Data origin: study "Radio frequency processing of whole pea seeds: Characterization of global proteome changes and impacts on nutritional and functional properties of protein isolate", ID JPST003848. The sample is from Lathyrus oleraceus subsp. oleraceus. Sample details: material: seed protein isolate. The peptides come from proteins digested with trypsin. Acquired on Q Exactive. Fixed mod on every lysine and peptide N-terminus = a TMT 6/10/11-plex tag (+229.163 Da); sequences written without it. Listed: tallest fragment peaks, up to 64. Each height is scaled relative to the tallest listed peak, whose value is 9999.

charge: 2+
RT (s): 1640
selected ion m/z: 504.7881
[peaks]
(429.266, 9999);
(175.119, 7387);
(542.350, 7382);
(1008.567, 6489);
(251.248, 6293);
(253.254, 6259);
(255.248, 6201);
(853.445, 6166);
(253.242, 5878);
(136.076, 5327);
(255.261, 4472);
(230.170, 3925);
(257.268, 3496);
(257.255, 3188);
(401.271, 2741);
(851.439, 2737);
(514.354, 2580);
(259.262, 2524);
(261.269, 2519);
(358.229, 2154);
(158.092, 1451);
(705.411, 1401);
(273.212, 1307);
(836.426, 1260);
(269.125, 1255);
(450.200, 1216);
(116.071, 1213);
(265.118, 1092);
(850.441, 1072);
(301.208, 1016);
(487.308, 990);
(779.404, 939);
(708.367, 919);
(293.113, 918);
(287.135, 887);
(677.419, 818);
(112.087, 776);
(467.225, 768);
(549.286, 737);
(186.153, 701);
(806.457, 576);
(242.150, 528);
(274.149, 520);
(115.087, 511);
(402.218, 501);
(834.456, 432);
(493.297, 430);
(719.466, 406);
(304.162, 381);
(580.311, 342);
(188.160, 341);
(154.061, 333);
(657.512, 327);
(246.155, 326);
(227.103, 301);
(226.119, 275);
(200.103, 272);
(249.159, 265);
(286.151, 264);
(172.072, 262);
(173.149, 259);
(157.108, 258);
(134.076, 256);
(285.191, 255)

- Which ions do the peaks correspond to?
  * 112.087 = immonium R-NH3
* 136.076 = immonium Y
* 157.108 = y1-H2O
* 158.092 = y1-NH3
* 175.119 = y1
* 230.170 = tag ion
* 242.150 = int. GAI
* 273.212 = a1
* 286.151 = y2-H2O
* 287.135 = y2-NH3
* 301.208 = b1
* 304.162 = y2
* 358.229 = b2
* 401.271 = a3
* 429.266 = b3
* 450.200 = y3-NH3
* 467.225 = y3
* 514.354 = a4
* 542.350 = b4
* 580.311 = y4
* 677.419 = a5
* 705.411 = b5
* 708.367 = y6
* 806.457 = a6
* 834.456 = b6
* 1008.567 = precursor

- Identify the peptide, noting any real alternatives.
  - AGAIYER: 99%

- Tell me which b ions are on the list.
  b1, b2, b3, b4, b5 and b6.